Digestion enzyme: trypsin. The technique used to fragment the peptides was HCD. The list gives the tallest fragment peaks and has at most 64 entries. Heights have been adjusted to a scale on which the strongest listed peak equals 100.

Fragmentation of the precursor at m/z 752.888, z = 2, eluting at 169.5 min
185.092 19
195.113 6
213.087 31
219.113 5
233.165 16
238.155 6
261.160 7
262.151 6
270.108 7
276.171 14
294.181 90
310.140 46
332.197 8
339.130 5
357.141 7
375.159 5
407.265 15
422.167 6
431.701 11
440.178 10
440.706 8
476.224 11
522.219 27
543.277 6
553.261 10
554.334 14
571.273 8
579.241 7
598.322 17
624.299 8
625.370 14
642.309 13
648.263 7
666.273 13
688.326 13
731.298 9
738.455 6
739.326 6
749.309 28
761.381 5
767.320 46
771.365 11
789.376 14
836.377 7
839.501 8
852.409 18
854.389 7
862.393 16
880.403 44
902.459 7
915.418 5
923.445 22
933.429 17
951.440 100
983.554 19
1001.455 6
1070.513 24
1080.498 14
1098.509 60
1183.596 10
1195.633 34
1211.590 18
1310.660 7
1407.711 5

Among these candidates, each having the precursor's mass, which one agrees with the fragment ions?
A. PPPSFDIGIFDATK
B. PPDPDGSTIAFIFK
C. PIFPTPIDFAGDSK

B, peptide PPDPDGSTIAFIFK. Series b and y, matched ions: 3 for A, 21 for B and 4 for C.

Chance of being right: 99%
Peak assignments:
mz,ion
185.092,int PD-CO
195.113,b2+
213.087,int PD
219.113,int AF
233.165,int FI-CO
261.160,int FI
270.108,int PDG
276.171,y2-H2O+
294.181,y2+
310.140,b3+
332.197,int IAF
357.141,int PDGS
407.265,y3+
522.219,b5+
554.334,y4+
571.273,int PDGSTI
579.241,b6+
598.322,y11++
625.370,y5+
648.263,b7-H2O+
666.273,b7+
738.455,y6+
739.326,a8+
749.309,b8-H2O+
767.320,b8+
839.501,y7+
852.409,a9+
862.393,b9-H2O+
880.403,b9+
923.445,a10+
933.429,b10-H2O+
951.440,b10+
983.554,y9+
1070.513,a11+
1080.498,b11-H2O+
1098.509,b11+
1183.596,a12+
1195.633,y11+
1211.590,b12+
1310.660,y12+
1407.711,y13+